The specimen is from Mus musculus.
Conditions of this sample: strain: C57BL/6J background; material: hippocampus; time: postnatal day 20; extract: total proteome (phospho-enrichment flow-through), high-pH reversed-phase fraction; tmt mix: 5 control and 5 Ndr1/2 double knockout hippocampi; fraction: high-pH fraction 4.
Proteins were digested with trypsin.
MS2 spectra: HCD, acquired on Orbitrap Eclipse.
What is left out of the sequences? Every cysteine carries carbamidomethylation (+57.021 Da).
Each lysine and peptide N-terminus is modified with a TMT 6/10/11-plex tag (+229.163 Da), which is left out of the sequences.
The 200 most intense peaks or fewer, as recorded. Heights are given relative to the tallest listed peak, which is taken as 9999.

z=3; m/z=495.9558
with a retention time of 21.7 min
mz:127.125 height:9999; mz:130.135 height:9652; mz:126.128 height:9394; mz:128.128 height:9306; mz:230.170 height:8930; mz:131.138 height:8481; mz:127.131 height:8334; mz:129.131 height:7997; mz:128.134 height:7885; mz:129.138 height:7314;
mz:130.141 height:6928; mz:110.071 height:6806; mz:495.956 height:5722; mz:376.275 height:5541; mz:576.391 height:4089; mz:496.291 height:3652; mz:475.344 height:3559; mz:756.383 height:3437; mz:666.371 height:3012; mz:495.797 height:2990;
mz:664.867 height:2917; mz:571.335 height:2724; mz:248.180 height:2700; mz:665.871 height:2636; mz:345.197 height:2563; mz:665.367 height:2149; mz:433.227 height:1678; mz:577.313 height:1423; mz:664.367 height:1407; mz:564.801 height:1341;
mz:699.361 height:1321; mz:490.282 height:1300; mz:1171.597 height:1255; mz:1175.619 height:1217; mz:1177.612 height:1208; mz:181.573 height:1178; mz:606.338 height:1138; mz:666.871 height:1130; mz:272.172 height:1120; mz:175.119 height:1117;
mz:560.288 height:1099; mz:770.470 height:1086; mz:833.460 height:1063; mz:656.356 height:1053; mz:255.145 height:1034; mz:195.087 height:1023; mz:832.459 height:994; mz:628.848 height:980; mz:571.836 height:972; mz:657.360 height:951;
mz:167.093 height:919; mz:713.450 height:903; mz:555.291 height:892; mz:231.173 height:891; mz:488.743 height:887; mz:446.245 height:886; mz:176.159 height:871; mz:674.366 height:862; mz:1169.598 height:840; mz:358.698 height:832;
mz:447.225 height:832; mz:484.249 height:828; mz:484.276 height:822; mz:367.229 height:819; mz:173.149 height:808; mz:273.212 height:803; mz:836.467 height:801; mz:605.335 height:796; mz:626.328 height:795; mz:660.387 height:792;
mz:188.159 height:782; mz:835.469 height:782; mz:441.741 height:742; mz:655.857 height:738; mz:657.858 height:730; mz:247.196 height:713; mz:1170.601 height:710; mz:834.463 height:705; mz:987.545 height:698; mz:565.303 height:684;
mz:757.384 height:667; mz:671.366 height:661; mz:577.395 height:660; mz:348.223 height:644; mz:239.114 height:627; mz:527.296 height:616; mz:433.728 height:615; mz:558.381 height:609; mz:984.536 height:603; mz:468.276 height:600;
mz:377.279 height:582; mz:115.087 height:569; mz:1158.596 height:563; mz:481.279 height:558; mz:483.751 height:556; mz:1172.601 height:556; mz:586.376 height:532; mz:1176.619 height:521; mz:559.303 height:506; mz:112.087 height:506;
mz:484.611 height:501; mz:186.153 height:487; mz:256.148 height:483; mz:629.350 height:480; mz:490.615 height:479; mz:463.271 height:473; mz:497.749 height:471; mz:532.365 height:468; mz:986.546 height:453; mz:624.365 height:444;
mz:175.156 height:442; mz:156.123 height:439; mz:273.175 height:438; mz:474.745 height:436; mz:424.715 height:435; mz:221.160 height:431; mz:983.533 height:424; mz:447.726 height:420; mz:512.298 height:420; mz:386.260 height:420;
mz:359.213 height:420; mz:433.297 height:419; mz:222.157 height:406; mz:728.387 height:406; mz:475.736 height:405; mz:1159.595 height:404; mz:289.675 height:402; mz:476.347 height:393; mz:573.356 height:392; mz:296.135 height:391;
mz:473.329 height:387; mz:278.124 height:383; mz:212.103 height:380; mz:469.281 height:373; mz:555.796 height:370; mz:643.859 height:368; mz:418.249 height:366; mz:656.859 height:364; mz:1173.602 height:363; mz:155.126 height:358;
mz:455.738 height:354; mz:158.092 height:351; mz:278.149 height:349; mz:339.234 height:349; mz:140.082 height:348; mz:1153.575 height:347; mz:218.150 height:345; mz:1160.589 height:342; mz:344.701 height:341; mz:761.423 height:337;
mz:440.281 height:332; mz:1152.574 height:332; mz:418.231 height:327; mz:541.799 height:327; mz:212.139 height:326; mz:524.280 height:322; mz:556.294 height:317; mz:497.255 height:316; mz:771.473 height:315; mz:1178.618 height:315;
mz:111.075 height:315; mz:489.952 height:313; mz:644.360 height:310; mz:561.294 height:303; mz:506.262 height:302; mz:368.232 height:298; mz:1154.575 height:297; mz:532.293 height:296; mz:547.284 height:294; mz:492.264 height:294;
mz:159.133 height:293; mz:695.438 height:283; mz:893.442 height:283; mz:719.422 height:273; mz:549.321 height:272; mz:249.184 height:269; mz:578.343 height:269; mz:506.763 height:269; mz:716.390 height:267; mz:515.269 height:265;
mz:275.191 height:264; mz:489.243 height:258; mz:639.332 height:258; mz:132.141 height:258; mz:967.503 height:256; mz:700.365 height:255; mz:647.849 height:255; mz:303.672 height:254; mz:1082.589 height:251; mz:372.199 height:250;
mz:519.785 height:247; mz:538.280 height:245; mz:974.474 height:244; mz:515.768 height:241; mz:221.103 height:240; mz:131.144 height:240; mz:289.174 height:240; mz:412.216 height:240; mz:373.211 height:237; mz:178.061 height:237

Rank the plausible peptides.
DTNRGHTVK
Estimated confidence: 99%

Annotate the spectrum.
110.071 imm H, 111.075 imm H+i, 112.087 imm R-NH3, 126.128 tag reporter, 127.125 tag reporter, 127.131 tag reporter, 128.128 tag reporter, 128.134 tag reporter, 129.131 tag reporter, 129.138 tag reporter, 130.135 tag reporter, 130.141 tag reporter, 131.138 tag reporter, 131.144 tag reporter, 132.141 tag reporter+i, 230.170 whole tag, 231.173 whole tag+i, 278.124 int GHT-H2O, 296.135 int GHT, 345.197 b(1), 348.223 y(4)-H2O(2+), 358.698 b(4)(2+), 372.199 int TNR, 376.275 y(1), 377.279 y(1)+i, 418.249 a(2), 446.245 b(2), 447.225 b(6)-NH3(2+), 447.726 b(6)-NH3(2+)+i, 455.738 b(6)(2+), 475.344 y(2), 476.347 y(2)+i, 489.952 precursor-H2O(3+), 490.282 precursor-NH3(3+), 490.615 precursor-NH3(3+)+i, 495.956 precursor(3+), 496.291 precursor(3+)+i, 497.749 b(7)-NH3(2+), 506.262 b(7)(2+), 506.763 b(7)(2+)+i, 512.298 y(7)-NH3(2+), 532.293 a(3), 547.284 b(8)-NH3(2+), 558.381 y(3)-H2O, 560.288 b(3), 561.294 b(3)+i, 571.335 y(8)(2+), 571.836 y(8)(2+)+i, 576.391 y(3), 577.395 y(3)+i, 695.438 y(4)-H2O, 699.361 b(4)-NH3, 700.365 b(4)-NH3+i, 713.450 y(4), 716.390 b(4), 756.383 b(5)-NH3, 757.384 b(5)-NH3+i, 770.470 y(5), 771.473 y(5)+i, 893.442 b(6)-NH3